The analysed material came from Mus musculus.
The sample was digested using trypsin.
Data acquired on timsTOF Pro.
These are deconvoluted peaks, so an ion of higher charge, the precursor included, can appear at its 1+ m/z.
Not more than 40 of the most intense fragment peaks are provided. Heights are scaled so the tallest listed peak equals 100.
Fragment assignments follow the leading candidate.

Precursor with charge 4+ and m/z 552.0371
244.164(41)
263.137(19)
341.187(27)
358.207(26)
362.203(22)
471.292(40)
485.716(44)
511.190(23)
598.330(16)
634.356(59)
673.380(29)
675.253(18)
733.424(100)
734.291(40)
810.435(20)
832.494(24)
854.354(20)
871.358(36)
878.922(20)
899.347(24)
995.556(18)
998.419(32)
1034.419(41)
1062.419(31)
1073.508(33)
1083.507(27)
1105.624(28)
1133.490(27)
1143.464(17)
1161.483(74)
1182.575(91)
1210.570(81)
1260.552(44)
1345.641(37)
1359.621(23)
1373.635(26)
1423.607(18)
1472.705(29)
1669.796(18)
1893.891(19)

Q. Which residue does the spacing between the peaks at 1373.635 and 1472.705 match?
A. Here the gap is 99.070, a match for valine (V) with its residue mass of 99.068.

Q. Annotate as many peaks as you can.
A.
- 244.164: y2
- 263.137: internal YV
- 341.187: y3-NH3
- 358.207: y3
- 471.292: y4
- 634.356: y5
- 733.424: y6
- 832.494: y7
- 878.922: y16 2+
- 995.556: y8
- 1073.508: b11
- 1182.575: a12
- 1210.570: b12
- 1345.641: a13
- 1373.635: b13
- 1472.705: b14
- 1669.796: y15
- 1893.891: y17

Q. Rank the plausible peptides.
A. {"VLVHSGDNHGGHYVVYLNPK": "99%"}

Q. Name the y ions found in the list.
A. y2, y3, y4, y5, y6, y7, y8, y15, y16 and y17.